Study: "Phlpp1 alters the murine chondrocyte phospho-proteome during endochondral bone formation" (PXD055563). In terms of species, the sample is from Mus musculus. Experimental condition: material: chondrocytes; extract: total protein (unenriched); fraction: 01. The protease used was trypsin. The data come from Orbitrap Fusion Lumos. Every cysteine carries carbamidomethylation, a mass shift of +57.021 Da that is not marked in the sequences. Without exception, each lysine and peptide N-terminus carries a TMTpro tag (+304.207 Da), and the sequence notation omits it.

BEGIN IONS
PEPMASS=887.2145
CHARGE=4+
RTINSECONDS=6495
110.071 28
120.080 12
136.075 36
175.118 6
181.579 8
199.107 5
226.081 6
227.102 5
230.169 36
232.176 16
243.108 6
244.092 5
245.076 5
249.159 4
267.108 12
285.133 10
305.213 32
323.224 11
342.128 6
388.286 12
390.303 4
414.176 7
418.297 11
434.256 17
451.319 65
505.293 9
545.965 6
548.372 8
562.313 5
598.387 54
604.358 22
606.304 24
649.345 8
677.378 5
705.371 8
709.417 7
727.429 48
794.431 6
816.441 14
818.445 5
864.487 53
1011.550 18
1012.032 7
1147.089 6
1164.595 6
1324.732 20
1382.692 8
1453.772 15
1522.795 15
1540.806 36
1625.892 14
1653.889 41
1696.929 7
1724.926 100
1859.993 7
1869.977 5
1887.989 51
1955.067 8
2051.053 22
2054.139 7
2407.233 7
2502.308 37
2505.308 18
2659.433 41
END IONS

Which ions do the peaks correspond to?
451.319 y1 +K | 598.387 y2 +F | 727.429 y3 +E | 864.487 y4 +H | 1011.550 y5 +F | 1382.692 y8 +ENQ | 434.256 b1 +E | 505.293 b2 +A | 562.313 b3 +G | 649.345 b4 +S | 1324.732 b7 +QKD | 1453.772 b8 +E | 1540.806 b9 +S | 1653.889 b10 +L | 1724.926 b11 +A | 1887.989 b12 +Y | 2051.053 b13 +Y | 1147.089 b15²⁺ +IE | 2407.233 b16 +N | 709.417 y3-H2O | 1522.795 b9-H2O | 818.445 b10-H2O²⁺ | 1869.977 b12-H2O | 1625.892 a10 | 1696.929 a11 | 1859.993 a12 | 226.081 int(EN-H2O) | 243.108 int(NQ) | 244.092 int(EN) | 245.076 int(DE) | 267.108 int(HE) | 285.133 int(FH) | 414.176 int(FHE) | 677.378 int(KDE) | 110.071 imm(H) | 120.080 imm(F) | 136.075 imm(Y) | 305.213 whole tag

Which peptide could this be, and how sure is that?
EAGSQKDESLAYYIENQFHEFK
Conf.: 99%

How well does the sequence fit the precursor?
Calculated m/z 887.2147 implies an error of -0.2 ppm.